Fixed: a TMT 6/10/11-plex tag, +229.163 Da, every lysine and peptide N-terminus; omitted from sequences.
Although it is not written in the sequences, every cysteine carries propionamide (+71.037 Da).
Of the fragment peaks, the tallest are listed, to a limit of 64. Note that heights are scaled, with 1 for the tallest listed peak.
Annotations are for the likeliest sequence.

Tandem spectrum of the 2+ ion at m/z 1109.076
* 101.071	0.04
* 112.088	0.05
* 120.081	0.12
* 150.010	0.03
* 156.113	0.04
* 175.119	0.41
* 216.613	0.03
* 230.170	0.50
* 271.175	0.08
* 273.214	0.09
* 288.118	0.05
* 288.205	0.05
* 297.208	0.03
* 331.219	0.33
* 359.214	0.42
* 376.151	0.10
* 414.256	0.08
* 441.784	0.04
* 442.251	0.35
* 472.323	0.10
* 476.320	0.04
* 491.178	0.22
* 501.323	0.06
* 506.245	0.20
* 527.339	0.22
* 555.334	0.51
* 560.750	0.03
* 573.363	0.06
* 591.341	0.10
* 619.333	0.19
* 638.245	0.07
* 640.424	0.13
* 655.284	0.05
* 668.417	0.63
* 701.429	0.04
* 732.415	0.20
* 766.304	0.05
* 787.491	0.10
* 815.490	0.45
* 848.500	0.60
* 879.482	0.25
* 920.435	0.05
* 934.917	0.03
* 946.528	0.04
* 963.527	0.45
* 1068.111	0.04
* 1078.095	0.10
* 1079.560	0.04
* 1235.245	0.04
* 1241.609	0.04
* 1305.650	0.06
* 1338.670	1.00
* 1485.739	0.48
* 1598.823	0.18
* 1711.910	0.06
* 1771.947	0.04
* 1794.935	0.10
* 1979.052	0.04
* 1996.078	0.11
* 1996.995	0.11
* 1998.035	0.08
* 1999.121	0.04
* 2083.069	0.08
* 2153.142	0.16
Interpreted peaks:
1338.670 y11
668.417 b4-CH4SO
848.500 y7
555.334 b3-CH4SO
230.170 tag ion
1485.739 y12
815.490 b5-CH4SO
963.527 y8
359.214 b1
175.119 y1
442.251 b2-CH4SO
331.219 a1
879.482 b5
491.178 internal-PYDD
506.245 b2
732.415 b4
619.333 b3
1598.823 y13
120.081 Imm-F
1794.935 y15-CH4SO
472.323 y4
376.151 internal-PYD
591.341 a3
271.175 y2-NH3
638.245 internal-PYDDF
1305.650 b9-CH4SO
1711.910 y14
766.304 internal-PYDDFQ
112.088 Imm-R-NH3
288.205 y2
1241.609 y10
101.071 Imm-Q
701.429 y6
Best hit: EM(ox)LLFPYDDFQTAILR 99%
Mods: oxidation on M2; Calculated monoisotopic mass: 2216.1390 Da; Backbone bonds with an ion: 12 of 15; From protein: Dedicator of cytokinesis protein 9 (Dock9, Q8BIK4); Residues: 83-98; Species: Mus musculus; Neutral mass: 2216.137 Da

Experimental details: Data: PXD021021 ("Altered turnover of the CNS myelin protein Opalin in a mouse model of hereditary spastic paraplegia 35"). Sample organism: Mus musculus. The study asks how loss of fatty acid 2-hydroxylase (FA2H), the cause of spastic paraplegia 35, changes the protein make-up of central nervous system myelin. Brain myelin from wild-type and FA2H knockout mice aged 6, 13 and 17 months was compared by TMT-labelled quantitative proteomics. Proteins were subjected to digestion with trypsin. Source instrument: LTQ Orbitrap Velos. Multiply charged fragments may be listed at their singly charged m/z, since the data were charge-deconvoluted.